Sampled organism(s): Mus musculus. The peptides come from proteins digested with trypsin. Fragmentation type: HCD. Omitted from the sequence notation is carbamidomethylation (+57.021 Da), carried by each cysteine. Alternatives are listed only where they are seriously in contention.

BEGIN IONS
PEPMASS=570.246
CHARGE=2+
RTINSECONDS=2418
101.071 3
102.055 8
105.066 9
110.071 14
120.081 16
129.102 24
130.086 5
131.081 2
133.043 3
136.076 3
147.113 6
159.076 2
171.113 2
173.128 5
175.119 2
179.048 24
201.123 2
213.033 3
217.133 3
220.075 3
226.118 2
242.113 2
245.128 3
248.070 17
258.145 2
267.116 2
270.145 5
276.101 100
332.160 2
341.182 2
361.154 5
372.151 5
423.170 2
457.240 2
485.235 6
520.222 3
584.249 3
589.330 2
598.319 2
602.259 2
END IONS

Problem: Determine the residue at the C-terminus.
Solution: That is cysteine (C).

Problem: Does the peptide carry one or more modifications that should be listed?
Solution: No, nothing to report.

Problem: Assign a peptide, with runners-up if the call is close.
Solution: SCISTAPFPC [0.99]

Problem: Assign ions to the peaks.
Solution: 276.10: y2, 179.05: y1, 248.07: b2, 120.08: immonium F, 270.15: internal TAP, 361.15: b3, 173.13: internal IS-CO, 217.13: internal PF-CO, 520.22: y4, 220.08: a2, 245.13: internal PF, 133.04: immonium C(cam), 423.17: y3, 602.26: b6-H2O, 201.12: internal IS

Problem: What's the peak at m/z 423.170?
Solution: The peak at m/z 423.170 comes from y3, that is, the last 3 residues (FPC), charge 1+.